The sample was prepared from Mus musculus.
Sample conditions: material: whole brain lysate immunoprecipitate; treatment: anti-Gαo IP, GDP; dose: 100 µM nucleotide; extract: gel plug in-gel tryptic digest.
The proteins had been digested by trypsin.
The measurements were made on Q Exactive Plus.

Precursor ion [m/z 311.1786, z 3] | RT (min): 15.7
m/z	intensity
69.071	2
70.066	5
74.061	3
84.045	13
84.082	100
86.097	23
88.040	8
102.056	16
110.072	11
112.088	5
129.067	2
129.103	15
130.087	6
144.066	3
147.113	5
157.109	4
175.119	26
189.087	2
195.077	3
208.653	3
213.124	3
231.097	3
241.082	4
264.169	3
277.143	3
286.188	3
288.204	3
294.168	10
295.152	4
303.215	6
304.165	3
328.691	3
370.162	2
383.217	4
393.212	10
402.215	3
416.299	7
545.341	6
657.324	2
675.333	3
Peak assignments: 147.113 y1 +K; 74.061 y1++; 303.215 y2 +R; 416.299 y3 +L; 208.653 y3++; 545.341 y4 +E; 402.215 y6++ +EE; 393.212 b6++; 129.103 y1-H2O; 130.087 y1-NH3; 286.188 y2-NH3; 264.169 y4-H2O++; 328.691 y5-H2O++; 370.162 b3-NH3; 84.045 imm. E-H2O; 84.082 imm. K-NH3; 86.097 imm. L/I; 102.056 imm. E; 112.088 imm. R-NH3
Proposed peptides:
1. KEEELRK 0.80
2. KEEEIRK 0.15
The sequence fits with Ile and with Leu.
Measured neutral mass: 930.514 Da